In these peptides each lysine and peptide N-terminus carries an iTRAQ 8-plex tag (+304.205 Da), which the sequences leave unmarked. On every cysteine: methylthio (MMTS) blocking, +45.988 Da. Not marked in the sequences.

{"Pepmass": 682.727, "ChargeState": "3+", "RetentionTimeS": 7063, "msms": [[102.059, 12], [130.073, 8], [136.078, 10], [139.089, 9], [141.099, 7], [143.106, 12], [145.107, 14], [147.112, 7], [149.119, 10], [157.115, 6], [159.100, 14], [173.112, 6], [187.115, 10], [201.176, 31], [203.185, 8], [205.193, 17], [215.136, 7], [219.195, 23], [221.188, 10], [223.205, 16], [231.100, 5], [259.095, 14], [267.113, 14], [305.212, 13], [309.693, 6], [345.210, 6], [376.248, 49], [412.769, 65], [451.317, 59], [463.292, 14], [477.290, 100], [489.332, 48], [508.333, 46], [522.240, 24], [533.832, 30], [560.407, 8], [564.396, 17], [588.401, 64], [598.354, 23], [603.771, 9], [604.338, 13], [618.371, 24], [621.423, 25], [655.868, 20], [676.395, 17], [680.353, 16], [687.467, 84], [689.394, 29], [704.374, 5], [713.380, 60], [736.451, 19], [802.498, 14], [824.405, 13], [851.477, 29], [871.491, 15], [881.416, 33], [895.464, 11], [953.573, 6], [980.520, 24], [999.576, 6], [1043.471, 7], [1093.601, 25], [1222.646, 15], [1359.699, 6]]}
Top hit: ALVVHELEDDLGK
Match probability: 99%
Share of listed intensity explained: 61%
Bond coverage: 12 of 12
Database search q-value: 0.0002
Residues whose order the peaks leave open: none
Peak identities: whole tag at 305.212, b1 at 376.248, b5++ at 412.769, y1 at 451.317, b6++ at 477.290, b2 at 489.332, y2 at 508.333, b7++ at 533.832, a3 at 560.407, b3 at 588.401, b8++ at 598.354, y3 at 621.423, b9++ at 655.868, y9++ at 680.353, b4 at 687.467, b10-H2O++ at 704.374, b10++ at 713.380, y4 at 736.451, y5 at 851.477, b6 at 953.573, y6 at 980.520, y7 at 1093.601, y8 at 1222.646, y9 at 1359.699

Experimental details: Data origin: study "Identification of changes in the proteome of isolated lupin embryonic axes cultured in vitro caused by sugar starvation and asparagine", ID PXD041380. Species listed for the study: Lupinus albus and Lupinus mutabilis. The study asks how sugar starvation and asparagine feeding change the proteome of lupin embryonic axes, with a focus on lipid breakdown, peroxisomes and autophagy. Embryonic axes of white lupin and Andean lupin were isolated from imbibed seeds and cultured for 96 h in the dark on Heller medium with or without 60 mM sucrose, each with or without 35 mM asparagine. Proteins were compared by multiplexed iTRAQ labelling in three independent experiments. Sample conditions: material: embryonic axes; time: 96 h in vitro culture; medium: Heller medium. Proteins were subjected to digestion with trypsin. Source instrument: Q Exactive.